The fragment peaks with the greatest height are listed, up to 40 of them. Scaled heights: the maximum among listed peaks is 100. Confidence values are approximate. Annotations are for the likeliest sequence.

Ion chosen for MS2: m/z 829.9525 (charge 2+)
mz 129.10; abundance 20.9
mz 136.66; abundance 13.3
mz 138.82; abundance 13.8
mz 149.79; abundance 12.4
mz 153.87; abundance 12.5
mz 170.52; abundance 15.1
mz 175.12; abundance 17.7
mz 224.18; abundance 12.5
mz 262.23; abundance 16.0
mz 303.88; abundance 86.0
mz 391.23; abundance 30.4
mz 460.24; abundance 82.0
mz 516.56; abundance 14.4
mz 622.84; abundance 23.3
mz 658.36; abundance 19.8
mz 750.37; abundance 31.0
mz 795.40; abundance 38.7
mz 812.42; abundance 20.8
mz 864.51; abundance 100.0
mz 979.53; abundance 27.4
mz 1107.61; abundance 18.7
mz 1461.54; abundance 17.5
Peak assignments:
- y1 +R, 175.12
- y7, 864.51
- y8 +D, 979.53
- y9 +K, 1107.61
- y10^2 +H, 622.84
- y11^2 +A, 658.36
- b7, 795.40
Putative IDs:
  TLEAHKDPHKEVVR (90%)
Modified residues: none
Backbone bonds with an ion: 6 of 13
From protein: CLIP-associating protein 2 (CLASP2, O75122)
Residues: 1148-1161
Precursor neutral mass: 1657.890 Da
Order not fixed by the main ion series: T1-E3, P8-V13

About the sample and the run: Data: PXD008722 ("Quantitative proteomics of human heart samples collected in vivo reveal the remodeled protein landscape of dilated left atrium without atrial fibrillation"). The sample comes from Homo sapiens. The sample: material: right atrium biopsy; clinical group: mitral valve regurgitation; fraction: 6. Protein digestion was performed with trypsin. Fragment spectra were generated by HCD and measured on Q Exactive.